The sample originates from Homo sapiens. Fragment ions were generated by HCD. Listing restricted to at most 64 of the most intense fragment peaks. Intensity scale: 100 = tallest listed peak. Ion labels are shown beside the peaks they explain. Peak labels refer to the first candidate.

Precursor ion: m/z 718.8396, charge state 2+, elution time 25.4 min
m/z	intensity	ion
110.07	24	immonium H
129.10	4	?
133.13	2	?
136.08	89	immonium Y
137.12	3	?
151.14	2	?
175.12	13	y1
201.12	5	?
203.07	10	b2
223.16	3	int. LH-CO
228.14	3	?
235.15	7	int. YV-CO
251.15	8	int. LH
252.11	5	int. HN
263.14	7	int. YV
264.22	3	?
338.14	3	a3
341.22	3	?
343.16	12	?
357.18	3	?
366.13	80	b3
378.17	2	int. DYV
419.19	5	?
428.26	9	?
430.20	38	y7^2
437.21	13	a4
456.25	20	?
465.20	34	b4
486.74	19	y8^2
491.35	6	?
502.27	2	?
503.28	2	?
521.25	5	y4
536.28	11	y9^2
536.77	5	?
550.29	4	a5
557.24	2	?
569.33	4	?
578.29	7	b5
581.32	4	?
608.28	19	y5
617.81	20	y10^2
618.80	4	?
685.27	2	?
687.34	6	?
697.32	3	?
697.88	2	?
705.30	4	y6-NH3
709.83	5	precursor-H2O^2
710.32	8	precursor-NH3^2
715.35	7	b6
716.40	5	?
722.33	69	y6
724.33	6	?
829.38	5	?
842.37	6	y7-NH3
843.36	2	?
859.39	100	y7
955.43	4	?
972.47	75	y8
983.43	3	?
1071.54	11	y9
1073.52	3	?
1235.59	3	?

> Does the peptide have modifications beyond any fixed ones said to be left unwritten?
No.

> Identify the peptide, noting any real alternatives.
SDYVLHNSNTMR
Reliability: 99%

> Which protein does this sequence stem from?
26S proteasome non-ATPase regulatory subunit 2 (PSMD2, Q13200), residues 467 to 478.